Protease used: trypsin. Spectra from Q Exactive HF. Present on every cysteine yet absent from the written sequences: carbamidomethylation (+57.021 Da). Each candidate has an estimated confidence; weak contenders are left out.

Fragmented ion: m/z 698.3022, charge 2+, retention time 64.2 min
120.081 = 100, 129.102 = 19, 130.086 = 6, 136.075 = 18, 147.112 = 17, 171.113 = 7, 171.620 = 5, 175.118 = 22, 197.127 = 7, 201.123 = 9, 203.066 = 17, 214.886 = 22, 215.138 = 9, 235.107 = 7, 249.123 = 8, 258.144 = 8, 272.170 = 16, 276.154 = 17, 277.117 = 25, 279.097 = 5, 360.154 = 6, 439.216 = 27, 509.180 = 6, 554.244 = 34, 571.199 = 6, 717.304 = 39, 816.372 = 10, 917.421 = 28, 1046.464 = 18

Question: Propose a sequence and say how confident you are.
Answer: SDFETVYN[Deamidated]YEK
Certainty: 99%

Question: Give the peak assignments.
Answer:
120.081 immonium F
717.304 y5
554.244 y4
917.421 y7
439.216 y3
277.117 internal-FE
129.102 y1-H2O
1046.464 y8
136.075 immonium Y
147.112 y1
276.154 y2
203.066 b2
816.372 y6
201.123 internal-TV
249.123 internal-FE-CO
258.144 y2-H2O
571.199 internal-YN[Deamidated]YE
130.086 y1-NH3
279.097 internal-YN[Deamidated]

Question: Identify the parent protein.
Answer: Uncharacterized protein (AWC38_SpisGene8021, A0A2B4SDS8), residues 56 to 66; number of other genes with the same peptide: 1.

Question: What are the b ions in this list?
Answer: b2.

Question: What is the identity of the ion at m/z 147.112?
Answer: For m/z 147.112, the assignment is y1: the last residue (K), charge 1+.